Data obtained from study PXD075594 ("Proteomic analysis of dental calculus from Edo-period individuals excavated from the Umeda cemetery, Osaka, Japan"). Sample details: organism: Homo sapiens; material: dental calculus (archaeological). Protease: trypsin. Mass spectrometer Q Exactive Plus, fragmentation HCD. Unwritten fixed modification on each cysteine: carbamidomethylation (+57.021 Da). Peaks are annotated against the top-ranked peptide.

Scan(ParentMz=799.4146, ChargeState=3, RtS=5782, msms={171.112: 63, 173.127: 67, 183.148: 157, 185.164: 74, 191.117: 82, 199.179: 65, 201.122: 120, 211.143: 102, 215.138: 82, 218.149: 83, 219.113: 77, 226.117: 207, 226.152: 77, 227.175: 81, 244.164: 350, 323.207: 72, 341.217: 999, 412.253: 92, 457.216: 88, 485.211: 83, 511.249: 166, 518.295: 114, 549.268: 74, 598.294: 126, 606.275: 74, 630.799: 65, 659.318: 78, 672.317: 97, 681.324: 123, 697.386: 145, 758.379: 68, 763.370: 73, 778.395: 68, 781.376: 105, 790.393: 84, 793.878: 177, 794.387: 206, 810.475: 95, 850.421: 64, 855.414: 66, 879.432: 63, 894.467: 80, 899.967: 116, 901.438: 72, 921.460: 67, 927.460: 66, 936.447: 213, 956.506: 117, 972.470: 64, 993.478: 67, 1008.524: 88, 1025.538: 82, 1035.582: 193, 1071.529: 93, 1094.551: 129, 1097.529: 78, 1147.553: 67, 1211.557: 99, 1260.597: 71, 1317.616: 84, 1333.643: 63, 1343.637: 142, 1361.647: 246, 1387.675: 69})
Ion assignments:
244.164	y2 +PK
341.217	y3 +P
171.112	y3^2
412.253	y4 +A
697.386	y7 +GDI
810.475	y8 +I
1035.582	y10 +PQ
518.295	y10^2
899.967	y16^2
956.506	y17^2 +L
219.113	b2 +FA
485.211	b4 +Q[Deamidated]H
598.294	b5 +L
1097.529	b9
549.268	b9^2
1260.597	b10 +Y
630.799	b10^2
1361.647	b11 +T
681.324	b11^2
793.878	b13^2 +PQ
850.421	b14^2 +I
936.447	b16^2 +GD
226.152	y2-H2O
323.207	y3-H2O
1343.637	b11-H2O
672.317	b11-H2O^2
191.117	a2
457.216	a4
1333.643	a11
199.179	int(LL-CO)
226.117	int(PQ)
227.175	int(LL)
511.249	int(PQIGD)
794.387	b13^2 iso1
Candidate: FAQ[Deamidated]HLLDRDYTPQIGDIAPPK
Conf.: 95%
Precursor error: +2.0 ppm
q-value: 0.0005